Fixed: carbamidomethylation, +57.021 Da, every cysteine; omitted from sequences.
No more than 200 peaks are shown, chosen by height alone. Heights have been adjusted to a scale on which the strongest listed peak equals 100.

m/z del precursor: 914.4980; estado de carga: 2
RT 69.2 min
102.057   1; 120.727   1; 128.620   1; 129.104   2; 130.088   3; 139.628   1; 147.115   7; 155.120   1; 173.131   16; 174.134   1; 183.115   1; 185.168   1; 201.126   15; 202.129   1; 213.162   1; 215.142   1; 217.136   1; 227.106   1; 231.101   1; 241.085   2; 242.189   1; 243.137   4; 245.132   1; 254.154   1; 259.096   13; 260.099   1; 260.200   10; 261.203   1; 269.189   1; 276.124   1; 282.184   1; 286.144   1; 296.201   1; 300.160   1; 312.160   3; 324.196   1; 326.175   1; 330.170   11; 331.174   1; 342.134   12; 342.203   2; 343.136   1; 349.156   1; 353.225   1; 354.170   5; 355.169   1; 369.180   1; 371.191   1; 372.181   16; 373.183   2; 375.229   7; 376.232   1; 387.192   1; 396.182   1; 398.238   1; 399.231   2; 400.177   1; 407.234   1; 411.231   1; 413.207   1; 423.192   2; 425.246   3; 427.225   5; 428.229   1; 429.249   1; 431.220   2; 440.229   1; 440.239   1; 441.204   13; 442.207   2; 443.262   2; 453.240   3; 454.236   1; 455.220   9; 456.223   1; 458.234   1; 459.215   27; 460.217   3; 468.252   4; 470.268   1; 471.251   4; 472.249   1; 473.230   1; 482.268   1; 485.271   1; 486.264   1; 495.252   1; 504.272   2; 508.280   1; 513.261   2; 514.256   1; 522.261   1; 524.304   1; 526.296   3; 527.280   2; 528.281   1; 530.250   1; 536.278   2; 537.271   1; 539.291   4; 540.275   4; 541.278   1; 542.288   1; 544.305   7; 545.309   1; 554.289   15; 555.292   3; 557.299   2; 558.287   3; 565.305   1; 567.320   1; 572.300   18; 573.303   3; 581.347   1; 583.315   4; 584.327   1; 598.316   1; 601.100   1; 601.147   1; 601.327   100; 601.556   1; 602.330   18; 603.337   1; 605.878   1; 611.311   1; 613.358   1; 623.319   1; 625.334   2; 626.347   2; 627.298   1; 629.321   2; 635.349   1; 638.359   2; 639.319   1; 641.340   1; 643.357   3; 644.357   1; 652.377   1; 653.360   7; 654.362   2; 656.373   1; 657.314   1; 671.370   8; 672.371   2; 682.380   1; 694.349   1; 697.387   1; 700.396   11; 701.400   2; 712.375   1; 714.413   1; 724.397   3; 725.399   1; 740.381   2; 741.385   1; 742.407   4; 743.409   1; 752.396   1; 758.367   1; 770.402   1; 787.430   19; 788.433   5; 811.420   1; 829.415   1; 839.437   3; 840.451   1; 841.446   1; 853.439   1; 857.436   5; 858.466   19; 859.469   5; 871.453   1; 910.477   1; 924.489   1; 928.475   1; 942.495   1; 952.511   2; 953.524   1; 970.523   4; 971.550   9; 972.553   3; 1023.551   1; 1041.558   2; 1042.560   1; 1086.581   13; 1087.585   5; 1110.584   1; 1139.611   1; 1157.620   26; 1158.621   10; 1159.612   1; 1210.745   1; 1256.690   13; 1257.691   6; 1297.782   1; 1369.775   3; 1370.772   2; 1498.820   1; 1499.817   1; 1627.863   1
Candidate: SIEELVADLASVPEDIK (0.99)
Formula: C80H134N18O30
Cleavages seen: 15 of 16
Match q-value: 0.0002
Observed mass: 1826.981 Da
Ions assigned: E immonium at 102.057 | y1-H2O at 129.104 | y1-NH3 at 130.088 | y1 at 147.115 | a2 at 173.131 | a2 iso1 at 174.134 | b2-H2O at 183.115 | int. LV-CO at 185.168 | b2 at 201.126 | b2 iso1 at 202.129 | int. LV at 213.162 | int. IE-CO at 215.142 | int. PE at 227.106 | int. EE-CO at 231.101 | int. EE-H2O at 241.085 | y2-H2O at 242.189 | int. IE at 243.137 | int. EE at 259.096 | int. EE iso1 at 260.099 | y2 at 260.200 | y2 iso1 at 261.203 | int. VAD at 286.144 | int. ADL at 300.160 | b3-H2O at 312.160 | int. VPE at 326.175 | b3 at 330.170 | b3 iso1 at 331.174 | int. PED at 342.134 | int. PED iso1 at 343.136 | int. IEE-H2O at 354.170 | int. IEE at 372.181 | int. IEE iso1 at 373.183 | y3 at 375.229 | y3 iso1 at 376.232 | int. DLAS at 387.192 | int. LVAD at 399.231 | int. SVPE at 413.207 | a4 at 431.220 | b4-H2O at 441.204 | b4-H2O iso1 at 442.207 | int. PEDI at 455.220 | int. PEDI iso1 at 456.223 | b4 at 459.215 | b4 iso1 at 460.217 | int. EELV at 471.251 | int. IEEL at 485.271 | y4-H2O at 486.264 | y4 at 504.272 | a5 at 544.305 | a5 iso1 at 545.309 | b5-H2O at 554.289 | b5-H2O iso1 at 555.292 | b5 at 572.300 | b5 iso1 at 573.303 | y5-H2O at 583.315 | y5 at 601.327 | y5 iso1 at 602.330 | y5 iso2 at 603.337 | b6-H2O at 653.360 | b6-H2O iso1 at 654.362 | b6 at 671.370 | b6 iso1 at 672.371 | y6-H2O at 682.380 | y6 at 700.396 | y6 iso1 at 701.400 | a7 at 714.413 | b7-H2O at 724.397 | b7-H2O iso1 at 725.399 | b7 at 742.407 | b7 iso1 at 743.409 | y7-NH3 at 770.402 | y7 at 787.430 | y7 iso1 at 788.433 | y8-H2O at 840.451 | y8-NH3 at 841.446 | b8 at 857.436 | y8 at 858.466 | y8 iso1 at 859.469 | b9-H2O at 952.511 | b9 at 970.523 | y9 at 971.550 | y9 iso1 at 972.553 | b10-H2O at 1023.551 | b10 at 1041.558 | b10 iso1 at 1042.560 | y10 at 1086.581 | y10 iso1 at 1087.585 | b11-H2O at 1110.584 | y11-H2O at 1139.611 | y11 at 1157.620 | y11 iso1 at 1158.621 | y12 at 1256.690 | y12 iso1 at 1257.691 | y13 at 1369.775 | y13 iso1 at 1370.772 | y14 at 1498.820 | y14 iso1 at 1499.817 | y15 at 1627.863

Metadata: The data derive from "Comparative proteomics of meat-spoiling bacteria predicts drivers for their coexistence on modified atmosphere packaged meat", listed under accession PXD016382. The digestion used trypsin. Recorded with HCD fragmentation (instrument: Q Exactive HF-X).